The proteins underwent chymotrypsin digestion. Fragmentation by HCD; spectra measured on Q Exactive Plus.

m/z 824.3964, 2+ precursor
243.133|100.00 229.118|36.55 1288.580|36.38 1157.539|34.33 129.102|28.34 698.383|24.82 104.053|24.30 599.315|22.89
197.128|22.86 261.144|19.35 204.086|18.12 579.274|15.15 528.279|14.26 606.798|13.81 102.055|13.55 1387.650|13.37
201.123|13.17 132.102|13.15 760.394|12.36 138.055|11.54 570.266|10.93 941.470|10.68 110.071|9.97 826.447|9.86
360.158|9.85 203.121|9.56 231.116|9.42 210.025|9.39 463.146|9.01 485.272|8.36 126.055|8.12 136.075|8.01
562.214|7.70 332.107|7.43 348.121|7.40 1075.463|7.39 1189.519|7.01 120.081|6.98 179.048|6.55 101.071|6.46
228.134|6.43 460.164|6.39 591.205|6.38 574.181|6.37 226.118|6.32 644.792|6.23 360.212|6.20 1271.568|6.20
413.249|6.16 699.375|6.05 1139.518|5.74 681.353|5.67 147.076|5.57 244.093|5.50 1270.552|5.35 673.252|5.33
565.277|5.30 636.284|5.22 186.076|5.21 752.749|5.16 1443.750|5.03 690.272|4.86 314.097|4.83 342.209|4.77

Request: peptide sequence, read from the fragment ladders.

The precursor has m/z 824.3964 and charge 2+, which gives a neutral mass of 1646.778 Da.

y series, C-terminal residue first, counted from water plus a proton (19.018):
y1 132.102: +113.084 = L/I
y2 261.144: +129.042 = E
y3 360.212: +99.068 = V
From the last y ion to the whole peptide (MH+): 1287.57 = an open gap

The b ions, taken from the N-terminus, build up from a proton (1.007):
b? 342.209: +341.202 = an open gap
b? 413.249: +71.040 = A
b? 528.279: +115.030 = D
b? 599.315: +71.036 = A
b? 698.383: +99.068 = V
b? 826.447: +128.064 = Q
b? 941.470: +115.023 = D
b? 1157.539: +216.069 = tentatively D + T, or E + S, order unknown
b? 1288.580: +131.041 = M
b? 1387.650: +99.070 = V
Last b -> MH+ - H2O (whole peptide): 242.12 = tentatively E + L/I, or K + N, order unknown

Putting the steps together: <341.202>ADAVQD<216.069>MVEL. This is not a full sequence. L = Leu or Ile.

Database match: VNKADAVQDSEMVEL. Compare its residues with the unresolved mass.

The gap of 341.202 is VNK, calculated 341.206.
The gap of 216.069 is SE, calculated 216.075.
The peptide's calculated mass is 1646.782 Da.

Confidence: secure
Assigned peaks: {"101.071": "Imm-Q", "102.055": "Imm-E", "104.053": "Imm-M", "132.102": "y1+", "201.123": "int. VE-CO", "203.121": "int. MV-CO", "228.134": "int. VQ", "229.118": "int. VE", "231.116": "int. MV", "243.133": "y2-H2O+", "244.093": "int. QD", "261.144": "y2+", "314.097": "int. DSE-H2O", "332.107": "int. DSE", "342.209": "b3+", "348.121": "int. SEM", "360.158": "int. EMV", "360.212": "y3+", "413.249": "b4+", "460.164": "int. QDSE", "463.146": "int. DSEM", "528.279": "b5+", "570.266": "b11-H2O++", "579.274": "b11++", "599.315": "b6+", "636.284": "b12-NH3++", "644.792": "b12++", "681.353": "b7-NH3+", "698.383": "b7+", "826.447": "b8+", "941.470": "b9+", "1139.518": "b11-H2O+", "1157.539": "b11+", "1271.568": "b12-NH3+", "1288.580": "b12+", "1387.650": "b13+"}